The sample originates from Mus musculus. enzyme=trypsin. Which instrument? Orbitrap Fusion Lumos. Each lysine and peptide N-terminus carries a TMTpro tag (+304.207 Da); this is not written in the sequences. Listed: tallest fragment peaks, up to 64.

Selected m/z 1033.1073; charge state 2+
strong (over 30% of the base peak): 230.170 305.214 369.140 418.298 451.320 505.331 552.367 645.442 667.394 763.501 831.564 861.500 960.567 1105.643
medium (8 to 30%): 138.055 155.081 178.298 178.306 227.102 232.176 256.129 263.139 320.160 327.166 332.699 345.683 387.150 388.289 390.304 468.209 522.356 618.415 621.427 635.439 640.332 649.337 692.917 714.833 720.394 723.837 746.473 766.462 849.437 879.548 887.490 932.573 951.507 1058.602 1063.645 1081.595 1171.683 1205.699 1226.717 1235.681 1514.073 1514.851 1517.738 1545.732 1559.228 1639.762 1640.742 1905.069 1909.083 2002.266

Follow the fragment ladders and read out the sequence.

A neutral mass of 2064.200 Da follows from the precursor at m/z 1033.1073 with charge 2+.

Series: y; read from: C-terminus; start: water plus a proton (19.018):
y1 451.320: +432.302 = K(+304.21)
y2 552.367: +101.047 = T
y3 667.394: +115.027 = D
y4 766.462: +99.068 = V
y5 879.548: +113.086 = L/I
y7 1105.643: +226.095 = a gap that fits E + P (order open)
Mass difference, last y ion to MH+: 959.56 = a stretch that the mass alone does not identify

b series, reading in from the N-terminus, initial value a proton (1.007):
b1 418.298: +417.291 = L/I with the terminal +304.21
b2 505.331: +87.033 = S
b3 618.415: +113.084 = L/I
b4 746.473: +128.058 = Q
b5 861.500: +115.027 = D
b6 960.567: +99.067 = V

From these steps alone: LSLQDV<gap 226.095>LVDTK. Leu and Ile weigh the same, so both are written L.

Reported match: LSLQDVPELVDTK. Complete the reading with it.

226.095: PE, 226.095 by calculation
Its calculated mass is 2064.196 Da, and the precursor gives 2064.200.

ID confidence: firm
Labelled peaks:
227.102 → internal PE
305.214 → tag ion
390.304 → a1
418.298 → b1
451.320 → y1
505.331 → b2
552.367 → y2
618.415 → b3
667.394 → y3
746.473 → b4
766.462 → y4
861.500 → b5
879.548 → y5
932.573 → a6
960.567 → b6
1105.643 → y7